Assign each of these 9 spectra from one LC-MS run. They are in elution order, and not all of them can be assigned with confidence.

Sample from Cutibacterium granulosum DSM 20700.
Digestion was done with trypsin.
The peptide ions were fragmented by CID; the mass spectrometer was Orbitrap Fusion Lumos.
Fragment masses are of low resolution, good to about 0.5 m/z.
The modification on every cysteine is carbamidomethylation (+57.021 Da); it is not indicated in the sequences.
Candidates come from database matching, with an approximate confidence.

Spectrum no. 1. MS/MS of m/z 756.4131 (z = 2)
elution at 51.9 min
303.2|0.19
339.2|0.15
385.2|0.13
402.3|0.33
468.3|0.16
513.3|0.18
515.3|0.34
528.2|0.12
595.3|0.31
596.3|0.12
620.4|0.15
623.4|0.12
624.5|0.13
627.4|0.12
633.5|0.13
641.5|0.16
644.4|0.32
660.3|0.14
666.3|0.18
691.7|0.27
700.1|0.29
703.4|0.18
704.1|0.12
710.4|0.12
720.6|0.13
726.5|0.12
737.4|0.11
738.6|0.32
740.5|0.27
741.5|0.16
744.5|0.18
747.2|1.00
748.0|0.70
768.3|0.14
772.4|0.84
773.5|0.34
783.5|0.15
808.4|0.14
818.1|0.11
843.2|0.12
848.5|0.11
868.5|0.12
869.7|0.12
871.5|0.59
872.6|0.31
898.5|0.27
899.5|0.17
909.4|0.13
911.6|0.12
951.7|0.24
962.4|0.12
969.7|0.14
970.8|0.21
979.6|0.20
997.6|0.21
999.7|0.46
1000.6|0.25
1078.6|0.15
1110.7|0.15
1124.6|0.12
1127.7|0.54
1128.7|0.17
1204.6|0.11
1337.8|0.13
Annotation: {"y2 +QR": 303.2, "y3 +V": 402.3, "y4 +L": 515.3, "y5 +E": 644.4, "y6 +Q": 772.4, "y7 +V": 871.5, "y8 +Q": 999.7, "y9 +Q": 1127.7, "y12++ +N[+0.9840]GV": 700.1, "b4": 385.2, "b5 +Q": 513.3, "b6 +Q": 641.5, "b7 +V": 740.5, "b8 +Q": 868.5, "b9 +E": 997.6, "b12 +LVQ": 1337.8, "y5-NH3": 627.4, "b6-H2O": 623.4, "b9-H2O": 979.6, "b10 or y9-NH3": 1110.7, "precursor-H2O++": 747.2, "b7 isotope": 741.5, "y6 isotope": 773.5, "y7 isotope": 872.6, "y8 isotope": 1000.6, "y9 isotope": 1128.7}
ID: IN[+0.9840]GVQQVQELVQR
Confidence: 95%
Stretches of unproven order: N2-V4

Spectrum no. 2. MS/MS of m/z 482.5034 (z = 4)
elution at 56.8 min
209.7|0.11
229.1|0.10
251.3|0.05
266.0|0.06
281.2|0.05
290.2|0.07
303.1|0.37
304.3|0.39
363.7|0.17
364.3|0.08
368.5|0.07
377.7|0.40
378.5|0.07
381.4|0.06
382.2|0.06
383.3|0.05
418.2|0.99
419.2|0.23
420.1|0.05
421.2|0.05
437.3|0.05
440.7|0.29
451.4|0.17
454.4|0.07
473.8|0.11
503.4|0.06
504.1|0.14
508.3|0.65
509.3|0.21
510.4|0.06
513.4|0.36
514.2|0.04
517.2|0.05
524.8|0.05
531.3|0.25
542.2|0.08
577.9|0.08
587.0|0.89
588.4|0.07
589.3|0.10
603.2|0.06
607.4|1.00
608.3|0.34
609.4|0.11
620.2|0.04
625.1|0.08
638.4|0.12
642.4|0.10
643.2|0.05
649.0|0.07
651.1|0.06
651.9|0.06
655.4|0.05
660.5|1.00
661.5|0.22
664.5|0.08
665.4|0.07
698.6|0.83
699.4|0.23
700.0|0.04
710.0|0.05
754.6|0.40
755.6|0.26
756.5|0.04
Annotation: {"y3 +GAR": 303.1, "y4 +D": 418.2, "y4++": 209.7, "y5 +L": 531.3, "y9++": 513.4, "y10++ +F": 587.0, "y11++ +F": 660.5, "y11+++": 440.7, "y12++ +V": 710.0, "y12+++": 473.8, "b2 +LH": 251.3, "b4 +SV": 437.3, "b5 +A": 508.3, "b6 +V": 607.4, "b7++ +F": 377.7, "b8++ +F": 451.4, "b12++": 698.6, "b14+++ +LD": 542.2, "y2-NH3": 229.1, "b6-H2O": 589.3, "b6++ or y8+++": 304.3, "b7 or b13++": 754.6, "y4 isotope": 419.2, "b5 isotope": 509.3, "b6 isotope": 608.3}
ID: LHSVAVFFDHELLDGAR via the M+1 peak
Confidence: 99%
Stretches of unproven order: L1-H2, S3-V4, D9-L12, G15-R17

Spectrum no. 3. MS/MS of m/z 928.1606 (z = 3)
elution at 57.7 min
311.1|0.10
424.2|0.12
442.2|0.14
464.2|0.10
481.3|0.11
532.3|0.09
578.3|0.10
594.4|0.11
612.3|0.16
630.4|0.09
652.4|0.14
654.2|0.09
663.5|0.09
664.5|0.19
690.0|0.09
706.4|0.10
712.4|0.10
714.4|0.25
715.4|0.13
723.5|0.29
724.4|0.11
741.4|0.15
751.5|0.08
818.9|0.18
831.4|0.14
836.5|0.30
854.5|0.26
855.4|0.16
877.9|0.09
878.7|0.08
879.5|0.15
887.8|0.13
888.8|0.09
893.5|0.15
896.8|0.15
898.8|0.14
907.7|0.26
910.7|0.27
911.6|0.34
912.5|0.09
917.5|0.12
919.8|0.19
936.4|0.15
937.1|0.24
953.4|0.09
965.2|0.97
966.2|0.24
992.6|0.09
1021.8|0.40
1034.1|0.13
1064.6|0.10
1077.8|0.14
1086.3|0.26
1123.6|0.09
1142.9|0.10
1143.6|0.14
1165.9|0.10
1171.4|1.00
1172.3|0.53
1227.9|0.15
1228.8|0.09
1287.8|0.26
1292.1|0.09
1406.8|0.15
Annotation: {"y6": 714.4, "y9++ +PHN[+0.9840]": 532.3, "y11++ +PV": 630.4, "y15++": 831.4, "y17++ +PI": 936.4, "y18++ +G": 965.2, "y19++ +I": 1021.8, "y20++ +E": 1086.3, "y22++ +GL": 1171.4, "y23++ +I": 1227.9, "b5": 442.2, "b7 +GL": 612.3, "b8 +E": 741.4, "b9 +I": 854.5, "b10 +G": 911.6, "b15++": 712.4, "b23++": 1143.6, "b4-H2O": 311.1, "b5-H2O": 424.2, "b6-H2O": 481.3, "b7-H2O": 594.4, "b8-H2O": 723.5, "b9-H2O": 836.5, "y6 isotope": 715.4, "b8-H2O isotope": 724.4, "b9 isotope": 855.4, "b10 isotope": 912.5}
ID: SLGAIGLEIGPISDVTPVPHN[+0.9840]GCRPPK
Confidence: 90%
Stretches of unproven order: S1-A4, G6-L7, P11-I12, S13-V15, P17-V18, P19-N21, G22-C23, R24-K27

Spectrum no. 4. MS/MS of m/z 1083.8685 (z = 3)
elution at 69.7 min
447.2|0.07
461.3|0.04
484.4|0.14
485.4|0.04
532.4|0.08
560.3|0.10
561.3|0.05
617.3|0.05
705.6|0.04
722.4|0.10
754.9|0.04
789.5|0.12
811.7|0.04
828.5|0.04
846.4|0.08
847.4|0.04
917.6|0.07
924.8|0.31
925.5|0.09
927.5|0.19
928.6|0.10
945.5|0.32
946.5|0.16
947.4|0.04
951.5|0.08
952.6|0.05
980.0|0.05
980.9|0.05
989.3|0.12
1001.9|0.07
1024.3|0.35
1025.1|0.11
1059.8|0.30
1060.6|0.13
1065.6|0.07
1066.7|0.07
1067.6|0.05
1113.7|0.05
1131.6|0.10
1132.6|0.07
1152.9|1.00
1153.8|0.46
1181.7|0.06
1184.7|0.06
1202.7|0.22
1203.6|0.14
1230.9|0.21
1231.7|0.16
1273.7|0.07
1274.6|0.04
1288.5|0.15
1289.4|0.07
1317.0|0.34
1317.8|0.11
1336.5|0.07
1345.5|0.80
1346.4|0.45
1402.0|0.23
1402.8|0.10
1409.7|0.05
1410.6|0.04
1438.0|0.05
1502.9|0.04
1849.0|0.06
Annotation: {"y4": 484.4, "y6 +TH": 722.4, "y9 +GGD": 951.5, "y10 +D": 1066.7, "y11 +D": 1181.7, "y13 +EV": 1409.7, "y14++ +V": 754.9, "y15++ +L": 811.7, "y17++ +PE": 924.8, "y18++ +Q[+0.9840]": 989.3, "y19++ +A": 1024.3, "y20++ +A": 1059.8, "y21++ +W": 1152.9, "y23++ +GV": 1230.9, "y24++ +D": 1288.5, "y25++ +G": 1317.0, "y26++ +G": 1345.5, "y27++ +L": 1402.0, "y28++ +A": 1438.0, "y29+++ +E": 1001.9, "b4": 447.2, "b5 +L": 560.3, "b6 +G": 617.3, "b8 +GD": 789.5, "b9 +G": 846.4, "b10 +V": 945.5, "b11 +W": 1131.6, "b13 +AA": 1273.7, "b9-H2O": 828.5, "b10-H2O": 927.5, "b12-H2O": 1184.7, "a5": 532.4, "a10": 917.6, "b12 or y22++": 1202.7, "y4 isotope": 485.4, "b5 isotope": 561.3, "b9 isotope": 847.4, "b10-H2O isotope": 928.6, "b10 isotope": 946.5, "y9 isotope": 952.6, "y10 isotope": 1067.6, "b11 isotope": 1132.6, "b13 isotope": 1274.6, "y13 isotope": 1410.6}
ID: VFEALGGDGVWAAQ[+0.9840]PELVEVDDGGDTHPVLR
Confidence: 85%
Stretches of unproven order: V1-F2, P15-E16, E19-V20, G23-D25, T26-H27, P28-R31

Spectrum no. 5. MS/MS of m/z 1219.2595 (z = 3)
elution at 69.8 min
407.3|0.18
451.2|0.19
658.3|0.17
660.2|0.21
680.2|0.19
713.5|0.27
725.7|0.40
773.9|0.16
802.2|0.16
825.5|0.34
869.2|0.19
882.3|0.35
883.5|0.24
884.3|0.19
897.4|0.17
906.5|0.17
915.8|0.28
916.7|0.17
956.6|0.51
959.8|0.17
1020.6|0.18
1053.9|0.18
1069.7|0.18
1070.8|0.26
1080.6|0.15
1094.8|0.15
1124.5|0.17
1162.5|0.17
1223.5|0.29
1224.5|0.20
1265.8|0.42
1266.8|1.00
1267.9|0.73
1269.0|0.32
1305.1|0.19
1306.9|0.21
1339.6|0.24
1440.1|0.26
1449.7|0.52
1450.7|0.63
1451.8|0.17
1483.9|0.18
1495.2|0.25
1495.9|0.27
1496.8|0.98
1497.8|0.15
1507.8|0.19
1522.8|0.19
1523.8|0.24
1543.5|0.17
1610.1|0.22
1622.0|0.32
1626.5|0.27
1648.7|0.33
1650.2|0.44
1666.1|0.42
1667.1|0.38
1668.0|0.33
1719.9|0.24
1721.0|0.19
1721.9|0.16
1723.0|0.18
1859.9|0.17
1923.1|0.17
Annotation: {"y7": 825.5, "y8 +G": 882.3, "y11 +PED": 1223.5, "y13 +PE": 1449.7, "y13++": 725.7, "b16": 1719.9, "b7-H2O": 713.5, "b21-H2O++": 1094.8, "b9 or y17-H2O++": 915.8, "y11 isotope": 1224.5, "b16 isotope": 1721.0}
ID: ATFALQVIAPSHWVVVSNSPTPEPEDGPYDGMSR via the M+1 peak
Confidence: 50%

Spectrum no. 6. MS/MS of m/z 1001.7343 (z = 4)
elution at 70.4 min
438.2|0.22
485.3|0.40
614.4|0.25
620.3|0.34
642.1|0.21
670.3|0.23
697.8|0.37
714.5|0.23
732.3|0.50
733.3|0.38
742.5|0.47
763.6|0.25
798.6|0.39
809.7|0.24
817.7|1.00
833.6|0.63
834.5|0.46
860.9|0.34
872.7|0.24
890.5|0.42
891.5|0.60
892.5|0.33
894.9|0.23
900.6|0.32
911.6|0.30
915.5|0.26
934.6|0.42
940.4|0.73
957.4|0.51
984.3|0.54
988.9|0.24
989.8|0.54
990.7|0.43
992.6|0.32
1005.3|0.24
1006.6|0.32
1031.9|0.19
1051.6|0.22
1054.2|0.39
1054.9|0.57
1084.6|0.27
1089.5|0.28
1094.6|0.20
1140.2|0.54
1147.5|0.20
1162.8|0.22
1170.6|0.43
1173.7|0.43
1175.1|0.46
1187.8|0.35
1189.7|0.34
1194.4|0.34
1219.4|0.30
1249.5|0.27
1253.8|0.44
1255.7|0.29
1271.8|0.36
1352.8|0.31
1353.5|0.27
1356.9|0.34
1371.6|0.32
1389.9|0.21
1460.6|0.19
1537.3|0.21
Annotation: {"y7": 763.6, "y9 +GA": 891.5, "y22++": 1140.2, "b5": 614.4, "b8 +DDI": 957.4, "b9 +H": 1094.6, "b12++ +DNC": 742.5, "b17++": 1006.6, "b26+++": 1005.3, "y18++ or b8-NH3": 940.4, "y20++ or y29+++": 1054.2, "y11 or y21++": 1089.5, "y9 isotope": 892.5}
ID: LQQIMDDIHDNCIQTADLYGHPGDYVVGAN[+0.9840]IAGFIK via the M+1 peak
Confidence: 85%
Stretches of unproven order: L1-M5, D6-I8, D10-C12, I13-Q14, T15-D17, L18-V26, G28-A29, N30-K36

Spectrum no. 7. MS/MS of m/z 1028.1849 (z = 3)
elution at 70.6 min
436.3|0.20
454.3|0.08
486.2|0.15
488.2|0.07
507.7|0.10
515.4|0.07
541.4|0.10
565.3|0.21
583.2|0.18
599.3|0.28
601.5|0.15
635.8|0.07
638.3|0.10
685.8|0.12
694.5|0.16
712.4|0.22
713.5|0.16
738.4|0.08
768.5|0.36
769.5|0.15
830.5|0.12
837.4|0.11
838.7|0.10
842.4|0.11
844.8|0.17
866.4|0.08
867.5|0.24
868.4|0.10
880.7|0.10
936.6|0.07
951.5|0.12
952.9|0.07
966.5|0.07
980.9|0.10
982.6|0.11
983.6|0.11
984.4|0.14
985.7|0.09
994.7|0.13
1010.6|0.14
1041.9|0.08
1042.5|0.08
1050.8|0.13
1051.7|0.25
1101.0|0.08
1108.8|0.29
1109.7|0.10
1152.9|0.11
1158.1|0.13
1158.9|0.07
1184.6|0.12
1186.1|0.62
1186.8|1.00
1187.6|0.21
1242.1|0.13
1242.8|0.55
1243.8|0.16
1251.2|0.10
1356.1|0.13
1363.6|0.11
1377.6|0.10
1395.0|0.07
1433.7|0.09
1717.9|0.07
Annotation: {"y10++": 635.8, "y14++": 844.8, "y19++": 1101.0, "y21++ +GN": 1186.1, "y22++ +I": 1242.8, "y24++ +EL": 1363.6, "b4": 486.2, "b5 +L": 599.3, "b6 +I": 712.4, "b9 +GNV": 982.6, "b13": 1395.0, "y18-H2O++": 1041.9, "b6-H2O": 694.5, "b8-NH3 or y23+++": 866.4}
ID: LDQELIGNVSILVN[+0.9840]STDRPDQWEVQGR
Confidence: 40%
Not ruled out: LDQELIGNVSILVNSTDRPDQ[+0.9840]WEVQGR, probability 15%; LDQELIGNVSILVNSTDRPDQWEVQ[+0.9840]GR, probability 15%; LDQELIGN[+0.9840]VSILVNSTDRPDQWEVQGR, probability 10%
Positional isomers that this scan does not fully resolve.

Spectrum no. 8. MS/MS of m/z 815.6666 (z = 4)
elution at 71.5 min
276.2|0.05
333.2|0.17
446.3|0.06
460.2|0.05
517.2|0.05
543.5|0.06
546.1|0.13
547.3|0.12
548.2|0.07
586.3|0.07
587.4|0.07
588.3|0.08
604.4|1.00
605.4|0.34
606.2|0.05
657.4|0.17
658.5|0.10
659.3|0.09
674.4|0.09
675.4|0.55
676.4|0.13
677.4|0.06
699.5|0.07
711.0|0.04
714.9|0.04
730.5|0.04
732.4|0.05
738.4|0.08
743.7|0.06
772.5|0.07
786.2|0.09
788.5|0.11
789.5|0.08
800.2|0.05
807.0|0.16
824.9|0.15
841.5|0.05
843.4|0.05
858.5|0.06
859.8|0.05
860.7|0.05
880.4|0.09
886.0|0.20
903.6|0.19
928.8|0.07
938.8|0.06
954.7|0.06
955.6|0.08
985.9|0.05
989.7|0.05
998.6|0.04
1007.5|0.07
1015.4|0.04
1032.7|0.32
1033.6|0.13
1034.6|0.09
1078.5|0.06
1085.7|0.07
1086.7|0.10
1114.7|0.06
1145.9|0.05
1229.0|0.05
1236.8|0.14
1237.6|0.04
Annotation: {"y2 +EK": 276.2, "y3 +G": 333.2, "y4 +I": 446.3, "y5 +T": 547.3, "y6 +G": 604.4, "y7 +A": 675.4, "y8 +L": 788.5, "y9 +D": 903.6, "y10 +E": 1032.7, "b5": 517.2, "b6 +A": 588.3, "b8 +AA": 730.5, "b9 +Q": 858.5, "b11 +VQ": 1085.7, "b23+++": 786.2, "b26+++ +DLA": 886.0, "b13++ or y7-H2O": 657.4, "y6 isotope": 605.4, "y7 isotope": 676.4, "y10 isotope": 1033.6}
ID: ADSKDAAAQVQLDDGKTVAQTLEDLAGTIGEK via the M+1 peak
Confidence: 75%
Not ruled out: ADSKDAAAQVQLDDGKTVAQ[+0.9840]TLEDLAGTIGEK, probability 10%

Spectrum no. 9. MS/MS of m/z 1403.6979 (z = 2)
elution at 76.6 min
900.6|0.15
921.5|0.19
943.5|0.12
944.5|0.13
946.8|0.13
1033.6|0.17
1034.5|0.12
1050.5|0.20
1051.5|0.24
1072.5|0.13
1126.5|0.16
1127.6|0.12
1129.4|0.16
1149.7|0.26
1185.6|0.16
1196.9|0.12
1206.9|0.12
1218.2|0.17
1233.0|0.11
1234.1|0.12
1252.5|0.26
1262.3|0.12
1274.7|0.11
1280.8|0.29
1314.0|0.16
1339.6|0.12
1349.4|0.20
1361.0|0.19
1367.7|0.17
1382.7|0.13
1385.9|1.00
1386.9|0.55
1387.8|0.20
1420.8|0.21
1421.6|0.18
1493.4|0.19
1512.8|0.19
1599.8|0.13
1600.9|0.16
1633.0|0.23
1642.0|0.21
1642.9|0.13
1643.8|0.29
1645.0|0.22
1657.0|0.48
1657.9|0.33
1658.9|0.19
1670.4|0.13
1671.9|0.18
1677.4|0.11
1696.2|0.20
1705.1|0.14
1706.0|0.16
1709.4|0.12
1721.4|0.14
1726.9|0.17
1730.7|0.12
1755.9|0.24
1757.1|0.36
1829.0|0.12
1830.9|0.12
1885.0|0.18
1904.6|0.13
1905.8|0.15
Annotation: {"y8": 900.6, "y13": 1385.9, "y15 +VN[+0.9840]": 1599.8, "y16 +G": 1657.0, "y17 +V": 1755.9, "y18 +E": 1885.0, "y22++": 1196.9, "b8": 921.5, "b9 +E": 1050.5, "b10 +V": 1149.7, "b13 +GVN[+0.9840]": 1420.8, "b16 +GVE": 1706.0, "y13-H2O": 1367.7, "b9-NH3": 1033.6, "b9-NH3 isotope": 1034.5, "y13 isotope": 1386.9, "b13 isotope": 1421.6, "y16 isotope": 1657.9}
ID: NDLAQELHEVGVN[+0.9840]GVETVFSAYTVGR via the M+1 peak
Confidence: 30%